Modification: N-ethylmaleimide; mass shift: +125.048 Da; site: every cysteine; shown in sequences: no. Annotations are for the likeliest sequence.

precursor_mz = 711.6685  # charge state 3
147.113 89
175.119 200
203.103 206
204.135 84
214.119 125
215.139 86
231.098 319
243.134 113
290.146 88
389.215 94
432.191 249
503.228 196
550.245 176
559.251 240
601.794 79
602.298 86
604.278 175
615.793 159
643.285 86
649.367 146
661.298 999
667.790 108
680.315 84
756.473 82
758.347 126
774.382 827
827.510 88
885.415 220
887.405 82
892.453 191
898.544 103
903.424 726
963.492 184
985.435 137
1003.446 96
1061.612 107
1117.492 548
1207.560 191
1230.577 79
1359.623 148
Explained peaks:
* 147.113 = y1
* 203.103 = a2
* 204.135 = y2
* 215.139 = int(IE-CO)
* 231.098 = b2
* 243.134 = int(IE)
* 432.191 = y3
* 503.228 = y4
* 550.245 = b10-H2O²⁺
* 559.251 = b10²⁺
* 604.278 = y5
* 615.793 = b11²⁺
* 643.285 = y6-H2O
* 661.298 = y6
* 680.315 = b12²⁺
* 758.347 = b6
* 774.382 = y7
* 885.415 = y8-H2O
* 903.424 = y8
* 985.435 = b9-H2O
* 1003.446 = b9
* 1117.492 = b10
* 1230.577 = b11
* 1359.623 = b12
Top candidate: TEVQHYSGTNIELGTACGK
Match probability: 0.99
Formula: C90H141N25O33S | Error: -0.4 ppm | Matched intensity: 76% | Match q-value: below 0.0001 | Order taken from the database: T1-E2, V3-Y6, S7-T9

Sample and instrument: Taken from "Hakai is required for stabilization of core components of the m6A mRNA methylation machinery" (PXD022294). Sample species: Drosophila melanogaster. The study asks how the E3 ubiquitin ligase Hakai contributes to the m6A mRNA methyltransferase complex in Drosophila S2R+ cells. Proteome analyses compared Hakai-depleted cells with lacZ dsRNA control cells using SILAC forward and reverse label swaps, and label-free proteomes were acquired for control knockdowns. Sample conditions: strain: S2R+; material: cells; genotype: control knockdown (lacZ dsRNA). Proteins were subjected to digestion with trypsin. Instrument and fragmentation method: Q Exactive Plus, HCD.